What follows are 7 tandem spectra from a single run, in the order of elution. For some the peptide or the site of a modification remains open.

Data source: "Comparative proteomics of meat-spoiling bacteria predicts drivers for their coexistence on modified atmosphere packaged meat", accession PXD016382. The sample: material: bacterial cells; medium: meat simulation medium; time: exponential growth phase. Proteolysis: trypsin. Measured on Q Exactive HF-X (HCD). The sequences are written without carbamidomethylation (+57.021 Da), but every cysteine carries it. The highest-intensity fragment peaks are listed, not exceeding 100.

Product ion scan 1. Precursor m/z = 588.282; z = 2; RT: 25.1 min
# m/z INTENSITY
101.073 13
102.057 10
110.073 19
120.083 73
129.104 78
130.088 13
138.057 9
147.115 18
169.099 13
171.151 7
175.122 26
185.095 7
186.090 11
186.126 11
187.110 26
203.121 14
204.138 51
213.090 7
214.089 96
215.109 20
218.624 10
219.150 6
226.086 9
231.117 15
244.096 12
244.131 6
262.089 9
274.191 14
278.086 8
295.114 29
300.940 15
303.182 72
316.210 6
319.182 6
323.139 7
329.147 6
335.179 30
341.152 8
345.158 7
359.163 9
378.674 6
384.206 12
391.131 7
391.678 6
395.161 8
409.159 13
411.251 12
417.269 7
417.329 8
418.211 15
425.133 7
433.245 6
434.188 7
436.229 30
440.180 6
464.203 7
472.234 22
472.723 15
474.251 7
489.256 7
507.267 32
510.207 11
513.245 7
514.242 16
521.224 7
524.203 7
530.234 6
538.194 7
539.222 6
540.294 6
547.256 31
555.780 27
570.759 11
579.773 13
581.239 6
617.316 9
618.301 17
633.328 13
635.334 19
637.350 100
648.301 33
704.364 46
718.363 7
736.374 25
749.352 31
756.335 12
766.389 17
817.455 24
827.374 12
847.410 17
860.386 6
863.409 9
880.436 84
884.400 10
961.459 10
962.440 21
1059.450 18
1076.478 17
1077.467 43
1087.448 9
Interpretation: unknown

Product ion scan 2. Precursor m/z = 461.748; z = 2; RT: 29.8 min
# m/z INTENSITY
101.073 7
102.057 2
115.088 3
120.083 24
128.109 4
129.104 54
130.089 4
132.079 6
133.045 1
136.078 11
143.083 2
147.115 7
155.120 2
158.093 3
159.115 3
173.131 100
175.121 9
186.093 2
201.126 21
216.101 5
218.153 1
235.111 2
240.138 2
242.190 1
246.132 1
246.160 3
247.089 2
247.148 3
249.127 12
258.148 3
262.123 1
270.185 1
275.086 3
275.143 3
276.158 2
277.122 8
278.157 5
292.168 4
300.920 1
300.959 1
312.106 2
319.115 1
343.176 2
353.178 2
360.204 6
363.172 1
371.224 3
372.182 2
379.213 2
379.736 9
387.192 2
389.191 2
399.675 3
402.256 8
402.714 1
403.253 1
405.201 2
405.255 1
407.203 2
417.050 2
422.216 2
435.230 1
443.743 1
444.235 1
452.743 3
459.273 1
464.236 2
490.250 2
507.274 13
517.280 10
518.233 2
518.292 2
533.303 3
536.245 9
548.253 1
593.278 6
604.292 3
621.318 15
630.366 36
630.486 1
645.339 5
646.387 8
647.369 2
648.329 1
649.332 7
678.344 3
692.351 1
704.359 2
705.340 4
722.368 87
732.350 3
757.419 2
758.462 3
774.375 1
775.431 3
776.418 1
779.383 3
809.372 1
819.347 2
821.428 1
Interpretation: TVTNFNAR (99%)
Labelled peaks: {"F immonium": 120.083, "y_1-NH3+": 158.093, "a_2+": 173.131, "y_1+": 175.121, "b_2+": 201.126, "int(TN)": 216.101, "y_2+": 246.160, "int(NF)": 262.123, "y_3-NH3+": 343.176, "y_6-NH3++": 353.178, "y_3+": 360.204, "int(TNF)": 363.172, "prec-H2O++": 452.743, "y_4-NH3+": 490.250, "y_4+": 507.274, "y_5-NH3+": 604.292, "y_5+": 621.318, "y_6-H2O+": 704.359, "y_6-NH3+": 705.340, "y_6+": 722.368}

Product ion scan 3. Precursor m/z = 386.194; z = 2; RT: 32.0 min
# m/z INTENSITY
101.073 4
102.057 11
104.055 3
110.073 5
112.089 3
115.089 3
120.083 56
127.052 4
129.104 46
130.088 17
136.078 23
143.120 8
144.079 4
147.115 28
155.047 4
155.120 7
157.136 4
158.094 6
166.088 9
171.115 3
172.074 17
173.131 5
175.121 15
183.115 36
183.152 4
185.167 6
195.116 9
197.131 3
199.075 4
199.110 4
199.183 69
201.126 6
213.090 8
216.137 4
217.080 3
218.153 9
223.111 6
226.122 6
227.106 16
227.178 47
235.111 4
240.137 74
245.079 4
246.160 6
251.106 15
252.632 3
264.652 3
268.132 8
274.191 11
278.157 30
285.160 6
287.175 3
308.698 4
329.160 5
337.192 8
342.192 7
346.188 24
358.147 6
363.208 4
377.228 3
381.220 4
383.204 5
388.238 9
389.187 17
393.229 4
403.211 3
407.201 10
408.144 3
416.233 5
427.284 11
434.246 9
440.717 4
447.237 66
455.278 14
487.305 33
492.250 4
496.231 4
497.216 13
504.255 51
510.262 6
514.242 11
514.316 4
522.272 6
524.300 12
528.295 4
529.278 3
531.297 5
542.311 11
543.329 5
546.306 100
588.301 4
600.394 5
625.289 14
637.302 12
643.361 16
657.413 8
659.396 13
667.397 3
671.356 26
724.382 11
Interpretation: GN[Ammonia-loss]IPEMK (25%)
Labelled peaks: {"E immonium": 102.057, "M immonium": 104.055, "a_2+": 127.052, "y_1-H2O+": 129.104, "y_1-NH3+": 130.088, "y_1+": 147.115, "b_2+": 155.047, "a_3+": 240.137, "b_3-NH3+": 251.106, "y_4++": 252.632, "b_3+": 268.132, "y_2+": 278.157, "int(PEM)": 358.147, "y_3-H2O+": 389.187, "y_3+": 407.201, "y_4+": 504.255}

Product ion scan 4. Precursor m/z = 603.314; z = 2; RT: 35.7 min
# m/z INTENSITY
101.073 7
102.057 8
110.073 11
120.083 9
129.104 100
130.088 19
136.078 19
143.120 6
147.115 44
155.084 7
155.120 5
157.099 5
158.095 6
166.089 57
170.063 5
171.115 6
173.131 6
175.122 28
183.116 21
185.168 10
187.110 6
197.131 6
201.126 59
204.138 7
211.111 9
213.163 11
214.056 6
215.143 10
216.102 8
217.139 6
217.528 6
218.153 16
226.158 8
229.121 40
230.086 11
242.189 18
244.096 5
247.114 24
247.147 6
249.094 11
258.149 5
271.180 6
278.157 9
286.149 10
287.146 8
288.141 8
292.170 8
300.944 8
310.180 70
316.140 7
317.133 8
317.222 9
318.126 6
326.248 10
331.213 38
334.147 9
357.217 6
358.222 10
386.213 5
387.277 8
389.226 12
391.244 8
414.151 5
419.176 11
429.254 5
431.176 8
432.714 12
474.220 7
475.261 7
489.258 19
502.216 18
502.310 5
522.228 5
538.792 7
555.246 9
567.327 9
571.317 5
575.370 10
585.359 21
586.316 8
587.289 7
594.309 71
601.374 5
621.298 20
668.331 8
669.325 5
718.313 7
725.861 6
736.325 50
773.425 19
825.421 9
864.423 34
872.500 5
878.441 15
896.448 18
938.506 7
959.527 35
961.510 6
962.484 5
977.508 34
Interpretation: EVLKDVD[Dehydrated]DYK (45%); or EVLKDVDD[Dehydrated]YK (45%)
Labelled peaks, taking the likeliest candidate: {"a_1+": 102.057, "y_1-H2O+": 129.104, "y_1-NH3+": 130.088, "Y immonium": 136.078, "y_1+": 147.115, "a_2+": 201.126, "b_2-H2O+": 211.111, "b_2+": 229.121, "y_2-H2O+": 292.170, "y_2+": 310.180, "int(LKD)": 357.217, "y_7++": 432.714, "y_8++": 489.258, "y_4+": 522.228, "y_9++": 538.792, "b_5-H2O+": 567.327, "prec-H2O++": 594.309, "y_5+": 621.298, "y_6-H2O+": 718.313, "y_6+": 736.325, "y_7+": 864.423, "b_8-H2O+": 878.441, "b_8+": 896.448, "y_8+": 977.508}

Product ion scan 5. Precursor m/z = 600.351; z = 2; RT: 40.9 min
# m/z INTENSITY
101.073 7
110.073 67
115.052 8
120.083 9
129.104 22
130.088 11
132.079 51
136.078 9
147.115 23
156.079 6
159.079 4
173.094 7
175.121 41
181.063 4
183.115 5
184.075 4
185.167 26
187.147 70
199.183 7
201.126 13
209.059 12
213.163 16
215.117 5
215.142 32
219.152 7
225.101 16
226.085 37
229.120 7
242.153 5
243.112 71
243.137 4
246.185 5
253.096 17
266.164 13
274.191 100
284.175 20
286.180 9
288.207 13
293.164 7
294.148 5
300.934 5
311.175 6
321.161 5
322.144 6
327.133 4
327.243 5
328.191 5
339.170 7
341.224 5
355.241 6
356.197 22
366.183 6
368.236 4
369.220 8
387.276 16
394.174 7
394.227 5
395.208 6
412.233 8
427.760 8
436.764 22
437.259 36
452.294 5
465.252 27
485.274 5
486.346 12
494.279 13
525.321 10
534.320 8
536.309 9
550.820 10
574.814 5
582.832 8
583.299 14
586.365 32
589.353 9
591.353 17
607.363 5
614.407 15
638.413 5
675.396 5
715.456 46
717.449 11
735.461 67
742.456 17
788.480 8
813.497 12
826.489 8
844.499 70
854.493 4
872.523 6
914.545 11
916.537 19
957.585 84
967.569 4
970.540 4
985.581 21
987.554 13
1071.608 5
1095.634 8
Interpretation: VLDHPLIQHK (90%)
Labelled peaks: {"Q immonium": 101.073, "H immonium": 110.073, "y_1-H2O+": 129.104, "y_1-NH3+": 130.088, "y_1+": 147.115, "a_2+": 185.167, "b_2+": 213.163, "y_2-H2O+": 266.164, "y_2+": 284.175, "b_3+": 328.191, "int(LIQ)": 355.241, "int(LDH)": 366.183, "y_6++": 368.236, "y_3-H2O+": 394.227, "y_3-NH3+": 395.208, "y_3+": 412.233, "y_7++": 436.764, "a_4+": 437.259, "int(PLIQ)": 452.294, "b_4+": 465.252, "y_8-H2O++": 485.274, "y_8++": 494.279, "y_4+": 525.321, "y_9++": 550.820, "int(PLIQH)": 589.353, "prec-H2O++": 591.353, "y_5+": 638.413, "b_6+": 675.396, "y_6+": 735.461, "b_7+": 788.480, "y_7+": 872.523, "b_8+": 916.537, "y_8+": 987.554}

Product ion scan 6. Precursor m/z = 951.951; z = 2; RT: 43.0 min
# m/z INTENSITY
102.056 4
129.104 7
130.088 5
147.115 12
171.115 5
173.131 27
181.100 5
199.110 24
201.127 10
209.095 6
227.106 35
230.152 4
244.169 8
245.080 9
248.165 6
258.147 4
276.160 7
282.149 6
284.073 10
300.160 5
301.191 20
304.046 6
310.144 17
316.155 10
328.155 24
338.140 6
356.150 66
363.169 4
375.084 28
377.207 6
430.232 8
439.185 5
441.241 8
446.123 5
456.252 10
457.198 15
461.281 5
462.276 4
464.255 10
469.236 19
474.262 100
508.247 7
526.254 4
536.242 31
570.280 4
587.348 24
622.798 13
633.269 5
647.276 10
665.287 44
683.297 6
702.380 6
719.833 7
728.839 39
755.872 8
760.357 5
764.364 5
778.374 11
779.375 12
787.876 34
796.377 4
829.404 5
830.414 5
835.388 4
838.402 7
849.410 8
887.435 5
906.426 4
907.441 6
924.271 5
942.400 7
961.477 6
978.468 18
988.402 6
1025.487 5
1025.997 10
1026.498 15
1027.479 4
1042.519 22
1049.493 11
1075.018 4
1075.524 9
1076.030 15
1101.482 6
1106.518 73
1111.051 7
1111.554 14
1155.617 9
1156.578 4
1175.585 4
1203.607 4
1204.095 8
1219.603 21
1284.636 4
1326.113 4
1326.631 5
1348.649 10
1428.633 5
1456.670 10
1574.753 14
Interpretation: EPTPEEIGAEM[Oxidation]DLPTEK at M+1 (99%)
Labelled peaks: {"a_1+": 102.056, "y_1-H2O+": 129.104, "y_1-NH3+": 130.088, "y_1+": 147.115, "int(IG)": 171.115, "a_2+": 199.110, "b_2-H2O+": 209.095, "b_2+": 227.106, "y_2-H2O+": 258.147, "y_2+": 276.160, "a_3+": 300.160, "b_3-H2O+": 310.144, "b_3+": 328.155, "int(PEE-H2O)": 338.140, "int(PEE)": 356.150, "y_3+": 377.207, "int(LPTE)": 441.241, "y_4-H2O+": 456.252, "int(TPEE)": 457.198, "int(PEEI)": 469.236, "y_4+": 474.262, "int(PEEIG)": 526.254, "b_5-H2O+": 536.242, "y_5+": 587.348, "b_6-H2O+": 665.287, "b_6+": 683.297, "y_6+": 702.380, "y_14-CH4SO++": 755.872, "b_7-H2O+": 778.374, "b_7-H2O+ M+1": 779.375, "y_14++": 787.876, "b_7+": 796.377, "y_15-H2O++": 829.404, "b_8-H2O+": 835.388, "y_15++": 838.402, "y_7+": 849.410, "b_9-H2O+": 906.426, "y_10-CH4SO+": 1042.519, "y_9+": 1049.493, "y_10+": 1106.518, "y_11+": 1219.603, "y_12+": 1348.649, "b_13+": 1428.633, "y_14+": 1574.753}

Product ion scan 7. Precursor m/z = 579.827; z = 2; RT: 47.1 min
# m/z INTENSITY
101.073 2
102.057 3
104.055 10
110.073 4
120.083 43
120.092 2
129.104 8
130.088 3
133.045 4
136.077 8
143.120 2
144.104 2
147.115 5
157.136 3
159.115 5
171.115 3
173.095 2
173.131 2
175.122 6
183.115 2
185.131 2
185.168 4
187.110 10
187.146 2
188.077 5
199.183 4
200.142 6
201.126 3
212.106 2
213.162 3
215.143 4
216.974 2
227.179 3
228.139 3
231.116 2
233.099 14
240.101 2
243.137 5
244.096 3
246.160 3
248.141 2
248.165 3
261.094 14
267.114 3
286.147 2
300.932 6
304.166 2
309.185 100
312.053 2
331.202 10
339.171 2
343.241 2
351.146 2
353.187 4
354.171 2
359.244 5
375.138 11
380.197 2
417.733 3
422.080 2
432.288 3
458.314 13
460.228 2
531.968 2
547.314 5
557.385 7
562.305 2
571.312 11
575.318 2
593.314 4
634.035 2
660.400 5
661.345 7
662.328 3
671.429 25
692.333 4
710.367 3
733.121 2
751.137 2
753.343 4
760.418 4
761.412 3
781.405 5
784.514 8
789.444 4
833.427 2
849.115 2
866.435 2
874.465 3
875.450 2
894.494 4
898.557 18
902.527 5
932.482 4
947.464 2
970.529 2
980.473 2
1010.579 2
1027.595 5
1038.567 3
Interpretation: MENINVVLAR (99%)
Labelled peaks: {"E immonium": 102.057, "M immonium": 104.055, "y_1+": 175.122, "a_2+": 233.099, "y_2+": 246.160, "b_2+": 261.094, "y_3+": 359.244, "b_3+": 375.138, "y_4+": 458.314, "y_5+": 557.385, "prec-NH3++": 571.312, "y_6+": 671.429, "y_7+": 784.514, "y_8+": 898.557, "y_9-NH3+": 1010.579, "y_9+": 1027.595}